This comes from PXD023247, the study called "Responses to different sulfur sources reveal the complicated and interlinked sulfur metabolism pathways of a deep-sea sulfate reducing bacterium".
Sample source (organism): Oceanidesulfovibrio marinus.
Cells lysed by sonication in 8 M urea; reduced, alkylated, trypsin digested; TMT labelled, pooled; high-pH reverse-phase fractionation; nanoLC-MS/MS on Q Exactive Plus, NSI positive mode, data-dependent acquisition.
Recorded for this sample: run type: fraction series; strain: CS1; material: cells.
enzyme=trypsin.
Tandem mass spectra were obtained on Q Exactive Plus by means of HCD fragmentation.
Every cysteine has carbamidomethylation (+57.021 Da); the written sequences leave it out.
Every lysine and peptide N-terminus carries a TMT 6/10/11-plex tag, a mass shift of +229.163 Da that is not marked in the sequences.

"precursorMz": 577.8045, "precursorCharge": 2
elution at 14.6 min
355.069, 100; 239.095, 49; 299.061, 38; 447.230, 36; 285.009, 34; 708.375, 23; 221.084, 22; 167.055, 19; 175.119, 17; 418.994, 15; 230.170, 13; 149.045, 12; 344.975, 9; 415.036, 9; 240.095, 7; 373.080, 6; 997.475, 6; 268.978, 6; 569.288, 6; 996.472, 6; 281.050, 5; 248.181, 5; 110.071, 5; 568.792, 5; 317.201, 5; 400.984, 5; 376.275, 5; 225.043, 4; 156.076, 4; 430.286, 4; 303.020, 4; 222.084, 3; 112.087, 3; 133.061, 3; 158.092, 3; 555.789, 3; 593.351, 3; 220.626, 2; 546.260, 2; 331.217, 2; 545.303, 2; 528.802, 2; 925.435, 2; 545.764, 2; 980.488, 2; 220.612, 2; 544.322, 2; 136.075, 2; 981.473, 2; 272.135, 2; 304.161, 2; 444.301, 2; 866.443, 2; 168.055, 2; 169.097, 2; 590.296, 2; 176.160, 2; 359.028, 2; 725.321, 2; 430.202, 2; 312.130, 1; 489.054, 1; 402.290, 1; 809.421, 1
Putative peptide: SIYDTGNR (very high)
Chemical formula: C46[13C]4H80N13[15N]O17
Calculated mass: 1153.5930 Da
Error: +1.2 ppm
Backbone bonds with an ion: 7 of 7
Order not fixed by the main ion series: none
Fragment ions: 112.09 is imm R-NH3; 136.08 is imm Y; 158.09 is y1-NH3+; 175.12 is y1+; 230.17 is whole tag; 272.14 is y2-NH3+; 317.20 is b1+; 402.29 is a2+; 430.20 is y4-NH3+; 430.29 is b2+; 447.23 is y4+; 568.79 is prec-H2O++; 569.29 is prec-NH3++; 593.35 is b3+; 708.38 is b4+; 725.32 is y6+; 809.42 is b5+; 866.44 is b6+; 980.49 is b7+